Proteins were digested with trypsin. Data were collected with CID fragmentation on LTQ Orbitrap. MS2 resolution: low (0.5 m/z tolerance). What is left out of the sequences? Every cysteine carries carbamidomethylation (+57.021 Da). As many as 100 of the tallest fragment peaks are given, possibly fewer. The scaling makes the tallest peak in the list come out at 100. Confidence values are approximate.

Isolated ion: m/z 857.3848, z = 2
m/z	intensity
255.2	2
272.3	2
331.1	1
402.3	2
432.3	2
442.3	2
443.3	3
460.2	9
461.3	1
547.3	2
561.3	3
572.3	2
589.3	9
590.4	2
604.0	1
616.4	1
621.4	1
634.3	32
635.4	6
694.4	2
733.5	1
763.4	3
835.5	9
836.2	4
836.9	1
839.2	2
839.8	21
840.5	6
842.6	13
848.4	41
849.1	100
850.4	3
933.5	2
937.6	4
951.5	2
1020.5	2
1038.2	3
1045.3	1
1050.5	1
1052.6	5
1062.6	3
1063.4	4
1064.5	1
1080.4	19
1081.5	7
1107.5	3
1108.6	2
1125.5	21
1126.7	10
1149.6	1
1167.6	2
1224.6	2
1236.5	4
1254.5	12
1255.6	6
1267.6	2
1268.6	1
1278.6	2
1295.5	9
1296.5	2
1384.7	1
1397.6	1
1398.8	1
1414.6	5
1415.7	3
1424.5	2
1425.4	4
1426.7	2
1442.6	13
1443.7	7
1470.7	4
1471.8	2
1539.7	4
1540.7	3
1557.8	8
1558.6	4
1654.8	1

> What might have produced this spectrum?
RSSEESTSSESGAFPR
Probability: 99%

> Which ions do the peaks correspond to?
prec-H2O 2+ (848.4), y6 (634.3), y11 (1125.5), b10 (1080.4), b14 (1442.6), y12 (1254.5), y11 13C (1126.7), b5 (589.3), b4 (460.2), b13 (1295.5), y15 (1557.8), b14 13C (1443.7), b10 13C (1081.5), y12 13C (1255.6), y6 13C (635.4), a14 (1414.6), y9 (937.6), b10-NH3 (1063.4), y15 13C (1558.6), y14 (1470.7), y12-H2O (1236.5), y7 (763.4), y11-H2O (1107.5), y8 (850.4), b10-H2O (1062.6), b4-NH3 (443.3), a5 (561.3), a4 (432.3), b13 13C (1296.5), a13 (1267.6), b5-NH3 (572.3), b5 13C (590.4), y5 (547.3), y2-NH3 (255.2), b11 (1167.6), y14 13C (1471.8), y11-H2O 13C (1108.6), b10-NH3 13C (1064.5), b4 13C (461.3)